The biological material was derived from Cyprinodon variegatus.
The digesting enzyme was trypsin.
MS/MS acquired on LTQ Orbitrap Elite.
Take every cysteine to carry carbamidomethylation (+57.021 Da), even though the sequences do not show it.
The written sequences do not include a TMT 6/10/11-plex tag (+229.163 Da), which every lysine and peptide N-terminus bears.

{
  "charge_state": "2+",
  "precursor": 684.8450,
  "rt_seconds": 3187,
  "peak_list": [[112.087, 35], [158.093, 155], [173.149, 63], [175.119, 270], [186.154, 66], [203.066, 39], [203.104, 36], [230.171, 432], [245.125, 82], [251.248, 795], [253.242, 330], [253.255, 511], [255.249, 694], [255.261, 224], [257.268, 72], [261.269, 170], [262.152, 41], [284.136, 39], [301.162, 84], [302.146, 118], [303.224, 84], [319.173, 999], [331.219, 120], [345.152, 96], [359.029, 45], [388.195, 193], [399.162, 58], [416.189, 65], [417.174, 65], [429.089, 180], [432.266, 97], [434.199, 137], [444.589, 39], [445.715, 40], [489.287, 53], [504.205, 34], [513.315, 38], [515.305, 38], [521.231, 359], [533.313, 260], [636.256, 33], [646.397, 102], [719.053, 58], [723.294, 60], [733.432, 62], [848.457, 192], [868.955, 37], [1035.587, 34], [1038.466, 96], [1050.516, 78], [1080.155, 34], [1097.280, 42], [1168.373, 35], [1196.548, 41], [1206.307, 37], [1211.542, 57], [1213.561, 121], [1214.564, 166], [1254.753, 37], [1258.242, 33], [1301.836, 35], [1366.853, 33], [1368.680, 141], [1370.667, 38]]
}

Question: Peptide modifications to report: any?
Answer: Yes. On the peptide: deamidation on N8.

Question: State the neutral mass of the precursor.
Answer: The m/z less the proton mass (1.00728), all multiplied by 2, is 1367.675 Da.

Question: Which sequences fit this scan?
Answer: {"TTTLSDSN(deam)GSR": "confident"}

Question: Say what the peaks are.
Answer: 112.09: imm(R-NH3); 158.09: y1-NH3; 175.12: y1; 203.07: internal SD; 203.10: internal TT; 230.17: tag ion; 245.13: y2-NH3; 262.15: y2; 301.16: y3-H2O; 302.15: y3-NH3; 303.22: a1; 319.17: y3; 331.22: b1; 416.19: y4-H2O; 417.17: y4-NH3; 432.27: b2; 434.20: y4; 504.21: y5-NH3; 515.31: b3-H2O; 521.23: y5; 533.31: b3; 636.26: y6; 646.40: b4; 723.29: y7; 733.43: b5; 848.46: b6; 1038.47: y10; 1050.52: b8; 1368.68: p

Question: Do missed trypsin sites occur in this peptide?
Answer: It has none.

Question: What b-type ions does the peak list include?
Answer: b1, b2, b3, b4, b5, b6 and b8.

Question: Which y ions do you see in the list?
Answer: y1, y2, y3, y4, y5, y6, y7 and y10.